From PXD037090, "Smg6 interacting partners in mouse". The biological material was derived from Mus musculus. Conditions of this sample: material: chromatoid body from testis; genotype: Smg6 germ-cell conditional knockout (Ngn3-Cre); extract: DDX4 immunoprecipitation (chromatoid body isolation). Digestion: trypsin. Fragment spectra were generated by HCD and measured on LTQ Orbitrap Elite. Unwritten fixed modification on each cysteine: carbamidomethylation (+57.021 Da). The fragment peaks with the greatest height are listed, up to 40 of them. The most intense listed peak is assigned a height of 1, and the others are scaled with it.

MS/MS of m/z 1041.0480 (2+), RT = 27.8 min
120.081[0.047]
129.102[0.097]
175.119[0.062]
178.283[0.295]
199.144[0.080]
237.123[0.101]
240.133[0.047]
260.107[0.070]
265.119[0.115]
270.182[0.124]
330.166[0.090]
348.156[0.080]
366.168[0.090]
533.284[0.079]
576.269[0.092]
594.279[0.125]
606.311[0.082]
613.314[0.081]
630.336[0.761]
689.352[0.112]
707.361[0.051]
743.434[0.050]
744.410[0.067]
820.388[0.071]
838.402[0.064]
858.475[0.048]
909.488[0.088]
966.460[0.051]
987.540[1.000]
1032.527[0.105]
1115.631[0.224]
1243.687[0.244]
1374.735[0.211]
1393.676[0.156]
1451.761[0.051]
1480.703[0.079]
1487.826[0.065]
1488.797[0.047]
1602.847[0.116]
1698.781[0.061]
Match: TYTLDLMQKPFLPPNFR
Assignment confidence: confident
Also possible: n/a
PTMs: none; Chemical formula: C98H149N23O25S; Error: -0.1 ppm; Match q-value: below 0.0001; Protein: Disintegrin and metalloproteinase domain-containing protein 2 (Adam2, Q60718); Residues: 61-77; Species: Mus musculus; Precursor neutral mass: 2080.081 Da
Fragment ions:
120.081[0.047] = imm(F)
129.102[0.097] = ?
175.119[0.062] = y1
178.283[0.295] = ?
199.144[0.080] = ?
237.123[0.101] = a2
240.133[0.047] = ?
260.107[0.070] = int MQ
265.119[0.115] = b2
270.182[0.124] = ?
330.166[0.090] = int TLD
348.156[0.080] = b3-H2O
366.168[0.090] = b3
533.284[0.079] = y4
576.269[0.092] = b5-H2O
594.279[0.125] = b5
606.311[0.082] = ?
613.314[0.081] = y5-NH3
630.336[0.761] = y5
689.352[0.112] = b6-H2O
707.361[0.051] = b6
743.434[0.050] = ?
744.410[0.067] = y12(2+)
820.388[0.071] = b7-H2O
838.402[0.064] = b7
858.475[0.048] = y14(2+)
909.488[0.088] = ?
966.460[0.051] = b8
987.540[1.000] = y8
1032.527[0.105] = precursor-NH3(2+)
1115.631[0.224] = y9
1243.687[0.244] = y10
1374.735[0.211] = y11
1393.676[0.156] = ?
1451.761[0.051] = b12
1480.703[0.079] = ?
1487.826[0.065] = y12
1488.797[0.047] = ?
1602.847[0.116] = y13
1698.781[0.061] = ?